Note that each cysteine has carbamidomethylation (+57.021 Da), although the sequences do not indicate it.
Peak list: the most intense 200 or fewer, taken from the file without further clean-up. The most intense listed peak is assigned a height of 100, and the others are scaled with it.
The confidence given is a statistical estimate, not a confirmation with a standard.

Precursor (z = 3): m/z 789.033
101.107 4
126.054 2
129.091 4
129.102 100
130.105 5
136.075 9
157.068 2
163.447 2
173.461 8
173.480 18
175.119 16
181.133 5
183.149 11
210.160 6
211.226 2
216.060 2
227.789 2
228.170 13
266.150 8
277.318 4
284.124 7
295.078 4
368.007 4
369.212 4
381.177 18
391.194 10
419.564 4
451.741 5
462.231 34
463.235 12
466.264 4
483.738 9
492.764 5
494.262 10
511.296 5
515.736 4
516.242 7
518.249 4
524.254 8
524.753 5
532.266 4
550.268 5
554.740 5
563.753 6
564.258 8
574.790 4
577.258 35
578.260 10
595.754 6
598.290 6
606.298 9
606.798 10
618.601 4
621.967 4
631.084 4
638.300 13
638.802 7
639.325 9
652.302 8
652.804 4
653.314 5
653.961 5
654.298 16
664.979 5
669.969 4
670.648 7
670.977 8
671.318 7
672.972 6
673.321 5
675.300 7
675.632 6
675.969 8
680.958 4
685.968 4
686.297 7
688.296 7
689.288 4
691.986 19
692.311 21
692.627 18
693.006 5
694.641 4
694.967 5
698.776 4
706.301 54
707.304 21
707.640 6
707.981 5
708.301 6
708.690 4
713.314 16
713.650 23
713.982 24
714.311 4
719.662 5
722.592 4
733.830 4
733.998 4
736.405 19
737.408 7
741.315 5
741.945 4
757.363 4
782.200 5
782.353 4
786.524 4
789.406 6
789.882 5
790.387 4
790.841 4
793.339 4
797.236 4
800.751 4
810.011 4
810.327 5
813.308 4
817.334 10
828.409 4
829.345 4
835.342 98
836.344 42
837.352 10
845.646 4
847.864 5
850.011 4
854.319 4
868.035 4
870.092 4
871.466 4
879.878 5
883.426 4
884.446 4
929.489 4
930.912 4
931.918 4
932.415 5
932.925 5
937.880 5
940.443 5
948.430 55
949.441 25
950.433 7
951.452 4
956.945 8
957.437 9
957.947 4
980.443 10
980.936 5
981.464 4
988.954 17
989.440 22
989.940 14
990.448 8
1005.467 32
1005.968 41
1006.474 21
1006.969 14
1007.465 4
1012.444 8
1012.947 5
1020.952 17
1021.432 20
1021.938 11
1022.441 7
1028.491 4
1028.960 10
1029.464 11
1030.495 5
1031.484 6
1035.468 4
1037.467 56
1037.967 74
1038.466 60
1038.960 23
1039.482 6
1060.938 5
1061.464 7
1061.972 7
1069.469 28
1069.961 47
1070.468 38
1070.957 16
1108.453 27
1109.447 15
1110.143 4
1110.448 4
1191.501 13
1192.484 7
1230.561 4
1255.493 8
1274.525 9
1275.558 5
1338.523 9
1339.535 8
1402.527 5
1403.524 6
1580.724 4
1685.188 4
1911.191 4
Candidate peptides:
  KVPPADLK[GG]M[Oxidation]M[Oxidation]CLEEDASER (98%)
Molecular formula: C96H161N27O36S3 | Monoisotopic mass: 2364.0760 Da | Explained intensity: 44% | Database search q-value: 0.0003 | Organism: Mus musculus | Order taken from the database: K1-V2, P4-K8, S17-E18
Fragment ions: y1 = 175.12; y3 = 391.19; y4 = 462.23; y5 = 577.26; y6 = 706.30; y7 = 835.34; y8 = 948.43; y9 = 1108.45; y9 2+ = 554.74; y10 = 1255.49; y11 = 1402.53; y16 3+ = 680.96; y17 2+ = 1069.47; y17 3+ = 713.31; b2 = 228.17; y6-H2O = 688.30; y7-H2O = 817.33; y10-CH4SO = 1191.50; y11-CH4SO = 1338.52; y17-CH4SO 2+ = 1037.47; y17-NH3 2+ = 1060.94; b2-H2O = 210.16; b12-NH3 2+ = 757.36; a1 = 101.11; internal-PPA = 266.15; internal-PAD = 284.12; internal-PPAD = 381.18; internal-PPADL = 494.26; internal-PPADLK[GG] = 736.41; y4 isotope = 463.24; y5 isotope = 578.26; y6 isotope = 707.30; y6 2nd isotope = 708.30; y17 3+ isotope = 713.65; y17 3+ 2nd isotope = 713.98; y17 3+ 3rd isotope = 714.31; internal-PPADLK[GG] isotope = 737.41; y7 isotope = 836.34; y7 2nd isotope = 837.35; y8 isotope = 949.44; y17-CH4SO 2+ isotope = 1037.97; y17-CH4SO 2+ 2nd isotope = 1038.47; y17-CH4SO 2+ 3rd isotope = 1038.96; y9 isotope = 1109.45; y9 2nd isotope = 1110.45; y11-CH4SO isotope = 1339.54; y11 isotope = 1403.52

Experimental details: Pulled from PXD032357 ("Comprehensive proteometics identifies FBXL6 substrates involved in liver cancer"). The sample originates from Mus musculus. Tissue ground in liquid nitrogen, lysed in 8 M urea with protease inhibitors and sonicated; proteins digested and ubiquitinated peptides enriched for label-free quantitative ubiquitomics on an Orbitrap Fusion. Peptides were produced with trypsin as the protease. MS/MS on Orbitrap Fusion, fragmentation by HCD.